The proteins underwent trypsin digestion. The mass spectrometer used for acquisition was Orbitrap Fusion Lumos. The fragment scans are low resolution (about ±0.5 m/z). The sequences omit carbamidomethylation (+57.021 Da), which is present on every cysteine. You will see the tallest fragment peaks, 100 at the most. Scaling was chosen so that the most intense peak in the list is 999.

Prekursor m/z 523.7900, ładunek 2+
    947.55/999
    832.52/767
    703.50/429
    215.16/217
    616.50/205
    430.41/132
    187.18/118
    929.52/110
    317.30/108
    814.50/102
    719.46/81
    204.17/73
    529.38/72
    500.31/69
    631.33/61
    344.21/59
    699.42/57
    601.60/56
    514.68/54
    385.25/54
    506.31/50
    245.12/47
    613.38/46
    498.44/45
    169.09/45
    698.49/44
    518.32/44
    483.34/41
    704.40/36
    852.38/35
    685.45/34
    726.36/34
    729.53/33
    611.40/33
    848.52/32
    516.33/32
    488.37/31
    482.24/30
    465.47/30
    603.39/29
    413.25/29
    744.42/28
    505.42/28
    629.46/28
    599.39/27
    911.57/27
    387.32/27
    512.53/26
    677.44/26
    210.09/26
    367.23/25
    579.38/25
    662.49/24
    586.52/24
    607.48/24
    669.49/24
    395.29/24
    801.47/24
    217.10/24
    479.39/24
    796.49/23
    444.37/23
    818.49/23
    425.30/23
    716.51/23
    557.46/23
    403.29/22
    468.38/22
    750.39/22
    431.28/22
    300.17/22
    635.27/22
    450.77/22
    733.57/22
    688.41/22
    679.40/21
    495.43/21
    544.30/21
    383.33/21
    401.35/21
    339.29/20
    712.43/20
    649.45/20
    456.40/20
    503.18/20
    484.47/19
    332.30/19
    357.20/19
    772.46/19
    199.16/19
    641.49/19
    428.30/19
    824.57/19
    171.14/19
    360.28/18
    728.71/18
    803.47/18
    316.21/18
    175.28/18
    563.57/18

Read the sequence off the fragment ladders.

Precursor m/z 523.7900 at 2+ works out to 1045.565 Da neutral mass.

Reading the y ions from the C-terminus, with water plus a proton (19.018) as the start:
y2 204.17: +185.15 = a gap (could be A + N, or G + K/Q, in either order)
y3 317.30: +113.13 = L/I
y4 430.41: +113.11 = L/I
y5 529.38: +98.97 = V
y6 616.50: +87.12 = S
y7 703.50: +87.00 = S
y8 832.52: +129.02 = E
y9 947.55: +115.03 = D
The gap from the last y ion to the whole peptide (MH+) is 99.02, which corresponds to V

b ladder from the N-terminus, baseline proton = 1.007:
b2 215.16: +214.15 = a gap (could be D + V, or L/I + T, in either order)
b3 344.21: +129.05 = E
b5 518.32: +174.11 = perhaps S + S

Combined: VDESSVLL[185.15 Da]. These steps give only the mass of each gap. Any L could be I.

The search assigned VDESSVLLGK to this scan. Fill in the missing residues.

185.15 Da is GK, whose residues add up to 185.116.
Whole peptide: calculated 1045.566 Da, measured 1045.565.

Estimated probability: 0.99
Ions assigned: 187.18 is a2+ or y2-NH3+ | 204.17 is y2+ | 215.16 is b2+ | 316.21 is a3+ | 317.30 is y3+ | 344.21 is b3+ | 403.29 is a4+ | 430.41 is y4+ | 500.31 is b5-H2O+ | 518.32 is b5+ | 529.38 is y5+ | 616.50 is y6+ | 685.45 is y7-H2O+ | 703.50 is y7+ | 704.40 is y7+ M+1 | 712.43 is b7-H2O+ | 814.50 is y8-H2O+ | 832.52 is y8+ | 929.52 is y9-H2O+ | 947.55 is y9+